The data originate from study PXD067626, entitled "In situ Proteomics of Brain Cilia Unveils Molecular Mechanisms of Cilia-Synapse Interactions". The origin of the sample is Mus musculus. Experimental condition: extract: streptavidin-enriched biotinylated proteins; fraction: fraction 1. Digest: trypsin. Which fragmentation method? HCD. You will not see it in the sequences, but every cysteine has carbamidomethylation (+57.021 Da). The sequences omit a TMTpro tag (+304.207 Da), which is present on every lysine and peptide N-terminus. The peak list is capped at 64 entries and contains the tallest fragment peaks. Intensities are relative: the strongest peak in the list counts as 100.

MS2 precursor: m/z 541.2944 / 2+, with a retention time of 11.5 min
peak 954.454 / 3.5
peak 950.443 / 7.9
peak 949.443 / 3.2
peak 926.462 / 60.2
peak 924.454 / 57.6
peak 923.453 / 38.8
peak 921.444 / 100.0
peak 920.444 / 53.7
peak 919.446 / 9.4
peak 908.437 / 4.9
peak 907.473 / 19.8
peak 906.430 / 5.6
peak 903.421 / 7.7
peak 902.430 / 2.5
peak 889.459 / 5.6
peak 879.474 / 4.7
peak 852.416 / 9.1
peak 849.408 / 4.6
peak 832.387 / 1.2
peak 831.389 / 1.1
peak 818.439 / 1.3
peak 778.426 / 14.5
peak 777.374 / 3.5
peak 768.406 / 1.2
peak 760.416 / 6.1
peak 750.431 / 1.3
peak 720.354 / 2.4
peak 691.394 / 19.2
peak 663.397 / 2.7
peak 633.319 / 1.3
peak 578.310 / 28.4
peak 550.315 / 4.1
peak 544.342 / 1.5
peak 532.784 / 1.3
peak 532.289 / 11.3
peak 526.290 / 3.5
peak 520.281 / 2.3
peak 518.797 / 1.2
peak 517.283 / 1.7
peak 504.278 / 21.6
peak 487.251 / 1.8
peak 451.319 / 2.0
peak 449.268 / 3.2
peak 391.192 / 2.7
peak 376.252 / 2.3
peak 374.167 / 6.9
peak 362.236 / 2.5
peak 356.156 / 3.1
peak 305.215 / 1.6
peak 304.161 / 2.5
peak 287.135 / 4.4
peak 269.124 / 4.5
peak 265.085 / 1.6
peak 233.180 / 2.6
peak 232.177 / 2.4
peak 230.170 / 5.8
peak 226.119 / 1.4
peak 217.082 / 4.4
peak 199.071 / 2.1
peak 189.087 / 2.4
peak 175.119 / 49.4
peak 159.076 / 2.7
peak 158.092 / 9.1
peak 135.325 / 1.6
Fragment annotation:
mz,ion
175.119,y1+ +R
304.161,y2+ +E
391.192,y3+ +S
504.278,y4+ +L
633.319,y5+ +E
720.354,y6+ +S
362.236,b1+ +G
449.268,b2+ +S
578.310,b3+ +E
691.394,b4+ +L
778.426,b5+ +S
907.473,b6+ +E
158.092,y1-NH3+
287.135,y2-NH3+
374.167,y3-NH3+
487.251,y4-NH3+
760.416,b5-H2O+
889.459,b6-H2O+
550.315,a3+
663.397,a4+
750.431,a5+
879.474,a6+
532.289,parent-H2O++
532.784,parent-NH3++
305.215,cleaved tag
ID: GSELSER (confidence 90%); alternatively GSEISER (confidence 10%)
The I/L forms fit the peaks equally well.
Mass error: +0.6 ppm
Matched intensity: 35%
Cleavages seen: 6 of 6
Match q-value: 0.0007
Order not shown by the fragments: none